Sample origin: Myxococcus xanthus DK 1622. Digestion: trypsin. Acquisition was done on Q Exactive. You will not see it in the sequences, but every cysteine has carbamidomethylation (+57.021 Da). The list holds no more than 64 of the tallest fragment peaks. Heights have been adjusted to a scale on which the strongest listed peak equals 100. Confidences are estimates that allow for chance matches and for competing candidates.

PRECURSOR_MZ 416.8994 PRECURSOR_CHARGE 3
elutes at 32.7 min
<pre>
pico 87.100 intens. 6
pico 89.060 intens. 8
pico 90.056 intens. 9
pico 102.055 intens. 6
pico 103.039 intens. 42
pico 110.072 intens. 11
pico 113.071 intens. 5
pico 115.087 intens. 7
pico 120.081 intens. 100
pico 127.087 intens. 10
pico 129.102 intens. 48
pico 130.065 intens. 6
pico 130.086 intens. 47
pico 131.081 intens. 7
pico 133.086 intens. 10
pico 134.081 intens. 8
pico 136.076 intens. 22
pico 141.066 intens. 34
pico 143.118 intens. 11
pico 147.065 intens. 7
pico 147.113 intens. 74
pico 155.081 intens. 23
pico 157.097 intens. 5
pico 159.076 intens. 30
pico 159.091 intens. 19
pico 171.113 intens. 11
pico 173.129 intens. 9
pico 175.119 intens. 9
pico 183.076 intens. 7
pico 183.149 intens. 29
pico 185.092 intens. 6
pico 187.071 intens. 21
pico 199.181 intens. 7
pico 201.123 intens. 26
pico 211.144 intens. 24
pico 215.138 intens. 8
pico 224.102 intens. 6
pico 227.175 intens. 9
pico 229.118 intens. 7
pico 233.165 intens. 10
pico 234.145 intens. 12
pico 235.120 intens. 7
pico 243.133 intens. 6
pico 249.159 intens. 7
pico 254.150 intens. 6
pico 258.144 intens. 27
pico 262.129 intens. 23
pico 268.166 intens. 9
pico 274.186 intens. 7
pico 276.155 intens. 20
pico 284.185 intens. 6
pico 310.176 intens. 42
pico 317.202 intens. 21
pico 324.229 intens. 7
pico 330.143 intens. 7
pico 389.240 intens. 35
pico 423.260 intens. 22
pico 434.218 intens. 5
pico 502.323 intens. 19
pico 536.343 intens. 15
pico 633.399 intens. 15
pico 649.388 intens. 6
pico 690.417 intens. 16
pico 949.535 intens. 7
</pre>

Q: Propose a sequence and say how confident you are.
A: ADLGTTGPIIYK 0.99

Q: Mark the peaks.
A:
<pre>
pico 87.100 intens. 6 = unknown
pico 89.060 intens. 8 = unknown
pico 90.056 intens. 9 = unknown
pico 102.055 intens. 6 = unknown
pico 103.039 intens. 42 = unknown
pico 110.072 intens. 11 = unknown
pico 113.071 intens. 5 = unknown
pico 115.087 intens. 7 = unknown
pico 120.081 intens. 100 = unknown
pico 127.087 intens. 10 = unknown
pico 129.102 intens. 48 = y1-H2O
pico 130.065 intens. 6 = unknown
pico 130.086 intens. 47 = y1-NH3
pico 131.081 intens. 7 = unknown
pico 133.086 intens. 10 = unknown
pico 134.081 intens. 8 = unknown
pico 136.076 intens. 22 = Y immonium
pico 141.066 intens. 34 = unknown
pico 143.118 intens. 11 = unknown
pico 147.065 intens. 7 = unknown
pico 147.113 intens. 74 = y1
pico 155.081 intens. 23 = unknown
pico 157.097 intens. 5 = unknown
pico 159.076 intens. 30 = a2
pico 159.091 intens. 19 = unknown
pico 171.113 intens. 11 = unknown
pico 173.129 intens. 9 = unknown
pico 175.119 intens. 9 = unknown
pico 183.076 intens. 7 = unknown
pico 183.149 intens. 29 = unknown
pico 185.092 intens. 6 = unknown
pico 187.071 intens. 21 = b2
pico 199.181 intens. 7 = unknown
pico 201.123 intens. 26 = unknown
pico 211.144 intens. 24 = unknown
pico 215.138 intens. 8 = unknown
pico 224.102 intens. 6 = unknown
pico 227.175 intens. 9 = unknown
pico 229.118 intens. 7 = unknown
pico 233.165 intens. 10 = unknown
pico 234.145 intens. 12 = unknown
pico 235.120 intens. 7 = unknown
pico 243.133 intens. 6 = unknown
pico 249.159 intens. 7 = unknown
pico 254.150 intens. 6 = unknown
pico 258.144 intens. 27 = unknown
pico 262.129 intens. 23 = unknown
pico 268.166 intens. 9 = int(GPI)
pico 274.186 intens. 7 = unknown
pico 276.155 intens. 20 = unknown
pico 284.185 intens. 6 = unknown
pico 310.176 intens. 42 = y2
pico 317.202 intens. 21 = y5²⁺
pico 324.229 intens. 7 = int(PII)
pico 330.143 intens. 7 = unknown
pico 389.240 intens. 35 = unknown
pico 423.260 intens. 22 = y3
pico 434.218 intens. 5 = unknown
pico 502.323 intens. 19 = unknown
pico 536.343 intens. 15 = y4
pico 633.399 intens. 15 = y5
pico 649.388 intens. 6 = unknown
pico 690.417 intens. 16 = y6
pico 949.535 intens. 7 = y9
</pre>

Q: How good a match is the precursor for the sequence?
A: The calculated m/z comes out at 416.8993, for an error of +0.2 ppm.

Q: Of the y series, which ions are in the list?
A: y1, y2, y3, y4, y5, y6 and y9.